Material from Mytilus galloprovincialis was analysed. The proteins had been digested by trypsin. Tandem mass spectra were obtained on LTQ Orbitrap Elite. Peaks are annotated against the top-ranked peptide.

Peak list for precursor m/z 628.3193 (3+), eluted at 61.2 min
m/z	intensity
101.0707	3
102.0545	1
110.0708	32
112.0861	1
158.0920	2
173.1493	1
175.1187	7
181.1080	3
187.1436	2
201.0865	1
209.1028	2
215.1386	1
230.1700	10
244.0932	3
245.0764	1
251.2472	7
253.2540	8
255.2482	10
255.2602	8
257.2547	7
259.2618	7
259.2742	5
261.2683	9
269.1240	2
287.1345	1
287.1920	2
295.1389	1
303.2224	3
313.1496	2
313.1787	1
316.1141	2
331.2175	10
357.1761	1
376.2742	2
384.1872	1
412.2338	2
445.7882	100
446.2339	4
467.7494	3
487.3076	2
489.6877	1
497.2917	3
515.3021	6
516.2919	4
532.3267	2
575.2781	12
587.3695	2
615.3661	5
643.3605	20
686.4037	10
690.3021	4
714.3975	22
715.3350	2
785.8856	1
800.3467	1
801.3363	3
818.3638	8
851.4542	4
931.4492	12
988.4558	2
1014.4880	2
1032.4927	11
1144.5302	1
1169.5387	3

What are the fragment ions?
m/z 101.0707: imm Q
m/z 102.0545: imm E
m/z 110.0708: imm H
m/z 112.0861: imm R-17
m/z 158.0920: y1-17
m/z 175.1187: y1
m/z 181.1080: int AH-28
m/z 187.1436: int TL-28
m/z 201.0865: int EA
m/z 209.1028: int AH
m/z 215.1386: int TL
m/z 230.1700: intact tag
m/z 244.0932: int QD
m/z 245.0764: int DE
m/z 287.1345: y2-17
m/z 295.1389: int PSQ-18
m/z 303.2224: a1
m/z 313.1496: int PSQ
m/z 316.1141: int DEA
m/z 331.2175: b1
m/z 357.1761: int LQD
m/z 384.1872: int PSQA
m/z 446.2339: y4
m/z 467.7494: b7-18^2+
m/z 487.3076: a3
m/z 497.2917: b3-18
m/z 515.3021: b3
m/z 575.2781: y5
m/z 615.3661: a4
m/z 643.3605: b4
m/z 686.4037: a5
m/z 690.3021: y6
m/z 714.3975: b5
m/z 800.3467: y7-18
m/z 801.3363: y7-17
m/z 818.3638: y7
m/z 851.4542: b6
m/z 931.4492: y8
m/z 1014.4880: y9-18
m/z 1032.4927: y9

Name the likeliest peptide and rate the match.
(tmt)-TPSQAHTLQDEAAER [0.99]

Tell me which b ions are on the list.
b1, b3, b4, b5 and b6.